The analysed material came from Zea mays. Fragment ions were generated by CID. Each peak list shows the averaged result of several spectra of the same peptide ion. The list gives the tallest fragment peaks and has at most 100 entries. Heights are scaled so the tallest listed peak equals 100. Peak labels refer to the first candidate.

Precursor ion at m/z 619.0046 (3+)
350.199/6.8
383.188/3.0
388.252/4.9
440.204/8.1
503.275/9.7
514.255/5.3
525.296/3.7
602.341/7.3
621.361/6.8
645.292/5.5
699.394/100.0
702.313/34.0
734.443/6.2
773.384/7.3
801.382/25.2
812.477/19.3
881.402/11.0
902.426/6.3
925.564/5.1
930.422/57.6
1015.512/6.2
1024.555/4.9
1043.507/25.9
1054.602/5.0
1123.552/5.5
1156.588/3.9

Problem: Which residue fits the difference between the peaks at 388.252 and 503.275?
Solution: With a residue mass of 115.027, aspartate (D) matches the gap of 115.023.

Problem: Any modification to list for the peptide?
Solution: Nope.

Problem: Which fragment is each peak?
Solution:
| m/z | ion |
|---|---|
| 388.252 | y4 |
| 503.275 | y5 |
| 602.341 | y6 |
| 699.394 | y7 |
| 350.199 | y7^2+ |
| 812.477 | y8 |
| 925.564 | y9 |
| 1054.602 | y10 |
| 514.255 | b4 |
| 645.292 | b5 |
| 702.313 | b6 |
| 801.382 | b7 |
| 930.422 | b8 |
| 1043.507 | b9 |
| 1156.588 | b10 |
| 773.384 | a7 |
| 902.426 | a8 |
| 1015.512 | a9 |
| 383.188 | int. PVDA |
| 440.204 | int. PVDAG |

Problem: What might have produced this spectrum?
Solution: RLDEMGVEIIPVDAGIK [0.99]

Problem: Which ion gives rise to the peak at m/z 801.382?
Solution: That's b7 at m/z 801.382, in other words the first 7 residues (RLDEMGV), charge 1+.

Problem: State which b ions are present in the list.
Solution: b4, b5, b6, b7, b8, b9 and b10.

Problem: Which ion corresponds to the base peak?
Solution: Peak at m/z 699.394, assigned y7: the last 7 residues (PVDAGIK), charge 1+.

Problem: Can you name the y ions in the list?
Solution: y4, y5, y6, y7, y8, y9 and y10.